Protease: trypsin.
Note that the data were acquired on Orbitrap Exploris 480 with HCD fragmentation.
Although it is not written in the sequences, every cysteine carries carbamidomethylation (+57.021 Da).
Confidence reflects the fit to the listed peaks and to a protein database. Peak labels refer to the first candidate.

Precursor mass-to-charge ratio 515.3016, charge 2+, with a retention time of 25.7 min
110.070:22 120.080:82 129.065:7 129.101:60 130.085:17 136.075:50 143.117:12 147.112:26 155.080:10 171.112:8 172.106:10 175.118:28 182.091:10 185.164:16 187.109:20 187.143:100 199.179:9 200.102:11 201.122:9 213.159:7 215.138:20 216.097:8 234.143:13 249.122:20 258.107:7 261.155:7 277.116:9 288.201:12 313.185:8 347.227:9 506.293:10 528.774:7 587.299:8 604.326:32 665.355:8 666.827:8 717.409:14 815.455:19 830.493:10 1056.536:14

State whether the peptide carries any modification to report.
No reportable modification.

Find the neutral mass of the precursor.
It comes to 1028.589 Da, via (m/z − 1.00728) × 2.

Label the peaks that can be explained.
147.112 y1
234.143 y2
347.227 y3
604.326 y6
717.409 y7
830.493 y8
200.102 b2
313.185 b3
129.101 y1-H2O
130.085 y1-NH3
587.299 y6-NH3
182.091 b2-H2O
665.355 b7-H2O
172.106 a2
506.293 parent-H2O++
258.107 internal GAE

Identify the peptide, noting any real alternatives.
1) QALIGAELSK, probability 0.99

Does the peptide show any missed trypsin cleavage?
None present.

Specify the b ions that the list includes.
b2 and b3.